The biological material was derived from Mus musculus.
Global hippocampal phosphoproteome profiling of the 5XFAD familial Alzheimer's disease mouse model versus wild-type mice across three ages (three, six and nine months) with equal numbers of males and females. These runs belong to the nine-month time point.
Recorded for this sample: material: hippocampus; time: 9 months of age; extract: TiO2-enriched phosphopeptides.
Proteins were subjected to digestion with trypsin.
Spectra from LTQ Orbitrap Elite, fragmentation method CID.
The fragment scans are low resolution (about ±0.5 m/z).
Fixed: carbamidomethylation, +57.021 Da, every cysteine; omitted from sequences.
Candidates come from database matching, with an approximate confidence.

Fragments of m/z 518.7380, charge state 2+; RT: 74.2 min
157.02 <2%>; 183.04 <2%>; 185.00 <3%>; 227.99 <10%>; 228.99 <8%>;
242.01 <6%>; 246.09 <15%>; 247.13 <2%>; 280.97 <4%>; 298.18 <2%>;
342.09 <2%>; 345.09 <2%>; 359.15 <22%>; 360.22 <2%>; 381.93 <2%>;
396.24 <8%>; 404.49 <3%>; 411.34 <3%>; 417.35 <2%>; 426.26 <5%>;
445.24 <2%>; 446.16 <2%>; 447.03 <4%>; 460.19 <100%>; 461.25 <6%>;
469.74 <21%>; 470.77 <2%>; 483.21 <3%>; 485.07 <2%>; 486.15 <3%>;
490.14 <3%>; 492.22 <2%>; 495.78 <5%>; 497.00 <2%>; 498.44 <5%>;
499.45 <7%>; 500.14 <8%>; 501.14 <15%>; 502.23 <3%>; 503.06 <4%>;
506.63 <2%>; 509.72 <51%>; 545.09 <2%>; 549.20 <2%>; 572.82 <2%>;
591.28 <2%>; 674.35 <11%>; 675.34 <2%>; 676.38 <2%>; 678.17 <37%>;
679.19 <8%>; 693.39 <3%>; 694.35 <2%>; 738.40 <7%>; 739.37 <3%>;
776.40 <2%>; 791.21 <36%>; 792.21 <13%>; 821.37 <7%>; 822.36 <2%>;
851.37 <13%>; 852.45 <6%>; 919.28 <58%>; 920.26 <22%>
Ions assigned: 227.99: y2-H2O; 246.09: y2; 280.97: b3-H3PO4; 342.09: y3-NH3; 359.15: y3; 360.22: y3 M+1; 469.74: precursor-H3PO4^2+; 492.22: b4; 509.72: precursor-H2O^2+; 549.20: b5; 678.17: b6; 679.19: b6 M+1; 693.39: b7-H3PO4; 694.35: b7-H3PO4 M+1; 791.21: b7; 792.21: b7 M+1; 821.37: b8-H3PO4; 822.36: b8-H3PO4 M+1; 919.28: b8; 920.26: b8 M+1
Sequence: NPS[+79.9663]LGEIQV - firm
Formula: C41H70N11O18P
Calculated mass: 1035.4638 Da
Bond coverage: 5 of 8
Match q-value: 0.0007
Source protein: Neurotensin receptor type 2 (Ntsr2, P70310)
Order not shown by the fragments: N1-L4